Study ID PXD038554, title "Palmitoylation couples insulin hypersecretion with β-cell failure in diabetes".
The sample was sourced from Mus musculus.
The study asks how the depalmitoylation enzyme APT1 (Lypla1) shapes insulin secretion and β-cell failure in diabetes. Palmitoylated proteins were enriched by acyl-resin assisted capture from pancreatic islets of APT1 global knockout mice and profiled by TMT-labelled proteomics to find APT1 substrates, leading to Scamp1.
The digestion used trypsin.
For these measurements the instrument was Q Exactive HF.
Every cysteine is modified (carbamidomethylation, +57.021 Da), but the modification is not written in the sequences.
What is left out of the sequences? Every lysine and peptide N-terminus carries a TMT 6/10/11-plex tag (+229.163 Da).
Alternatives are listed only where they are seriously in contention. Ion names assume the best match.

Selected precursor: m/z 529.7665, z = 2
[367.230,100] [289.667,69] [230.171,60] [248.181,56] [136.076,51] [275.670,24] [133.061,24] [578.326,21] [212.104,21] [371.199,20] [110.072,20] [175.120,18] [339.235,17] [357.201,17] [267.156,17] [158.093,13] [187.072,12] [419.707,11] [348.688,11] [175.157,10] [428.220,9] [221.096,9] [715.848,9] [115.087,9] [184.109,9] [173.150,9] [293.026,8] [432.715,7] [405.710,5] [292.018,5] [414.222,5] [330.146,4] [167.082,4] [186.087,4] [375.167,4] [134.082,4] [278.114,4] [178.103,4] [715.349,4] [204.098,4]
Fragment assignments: 133.061 is y1; 204.098 is y2; 367.230 is b1; 578.326 is b3; 371.199 is b4²⁺; 428.220 is b5²⁺; 186.087 is y2-H2O; 187.072 is y2-NH3; 419.707 is b5-NH3²⁺; 339.235 is a1; 184.109 is internal PN-CO; 212.104 is internal PN; 278.114 is internal NY; 375.167 is internal PNY; 110.072 is imm H; 136.076 is imm Y; 230.171 is cleaved tag
Leading candidate: HPNYNAN - 95%
Modified residues: only the fixed ones; Formula: C43[13C]4H68N13[15N]O14; Precursor error: +3.8 ppm; Share of listed intensity explained: 55%; Cleavages seen: 5 of 6; Species: Mus musculus